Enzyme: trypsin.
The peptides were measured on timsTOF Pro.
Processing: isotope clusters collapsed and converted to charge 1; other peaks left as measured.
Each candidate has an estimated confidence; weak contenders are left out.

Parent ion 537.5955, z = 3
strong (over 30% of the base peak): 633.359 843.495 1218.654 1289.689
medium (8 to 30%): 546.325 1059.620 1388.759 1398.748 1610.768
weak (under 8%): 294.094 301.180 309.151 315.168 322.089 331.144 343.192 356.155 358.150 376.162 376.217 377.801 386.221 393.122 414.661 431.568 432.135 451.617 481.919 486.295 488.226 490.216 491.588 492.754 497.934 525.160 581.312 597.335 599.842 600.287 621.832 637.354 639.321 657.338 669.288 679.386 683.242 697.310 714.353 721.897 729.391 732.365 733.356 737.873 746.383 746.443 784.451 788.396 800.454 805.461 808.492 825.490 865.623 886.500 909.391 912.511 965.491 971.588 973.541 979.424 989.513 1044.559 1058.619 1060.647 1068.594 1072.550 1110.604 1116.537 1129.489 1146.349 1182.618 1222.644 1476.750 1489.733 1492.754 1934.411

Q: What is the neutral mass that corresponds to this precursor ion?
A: 1609.765 Da, found by subtracting 1.00728 from the m/z and multiplying the difference by 3.

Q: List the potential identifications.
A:
1. C(+119.00)VAC(+57.02)SKPISGLTGAK (90%)

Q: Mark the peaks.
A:
294.094	a2+
322.089	b2+
331.144	VAC(+57.02) internal
376.162	C(+57.02)SK internal
376.217	y4+
393.122	b3+
486.295	y10++
546.325	y6+
633.359	y7+
697.310	b13++
746.443	y8+
825.490	y9-H2O+
843.495	y9+
971.588	y10+
1058.619	y11+
1218.654	y12+
1289.689	y13+
1388.759	y14+
1610.768	prec+

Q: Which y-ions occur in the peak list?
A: y4, y6, y7, y8, y9, y10, y11, y12, y13 and y14.

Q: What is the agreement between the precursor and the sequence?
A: m/z (calc) = 537.5948; error = +1.3 ppm.

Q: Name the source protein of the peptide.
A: Four and a half LIM domains protein 5 (FHL5, Q5TD97), residues 222 to 236.